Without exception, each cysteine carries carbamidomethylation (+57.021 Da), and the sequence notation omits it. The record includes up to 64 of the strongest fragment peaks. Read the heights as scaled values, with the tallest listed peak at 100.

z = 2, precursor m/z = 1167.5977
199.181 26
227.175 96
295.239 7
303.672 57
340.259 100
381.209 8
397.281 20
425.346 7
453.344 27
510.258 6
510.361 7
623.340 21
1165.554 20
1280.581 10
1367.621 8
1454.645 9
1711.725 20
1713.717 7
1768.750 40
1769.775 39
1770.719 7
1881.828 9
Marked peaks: y3 +YAK = 381.209 | y4 +E = 510.258 | y5 +L = 623.340 | y10 = 1165.554 | y11 +D = 1280.581 | y12 +S = 1367.621 | y13 +S = 1454.645 | y15 +PC = 1711.725 | y16 +G = 1768.750 | y17 +I = 1881.828 | b2 +LL = 227.175 | b3 +L = 340.259 | b4 +I = 453.344 | a2 = 199.181 | a4 = 425.346
First choice: LLLIIGPCSSDNEEAVLEYAK (99%)
Elemental formula: C103H168N24O35S | Theoretical neutral mass: 2333.1825 Da | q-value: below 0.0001 | Neutral mass: 2333.181 Da | Order not shown by the fragments: P7-C8, N12-V16, Y19-K21

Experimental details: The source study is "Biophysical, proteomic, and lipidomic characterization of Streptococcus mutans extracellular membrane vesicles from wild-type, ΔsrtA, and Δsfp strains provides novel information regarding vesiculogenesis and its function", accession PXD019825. The biological material was derived from Streptococcus mutans serotype C. Conditions of this sample: material: cytoplasmic membrane; medium: Terleckyj defined medium; genotype: wild type. The protease used was trypsin. Instrument used: Q Exactive HF.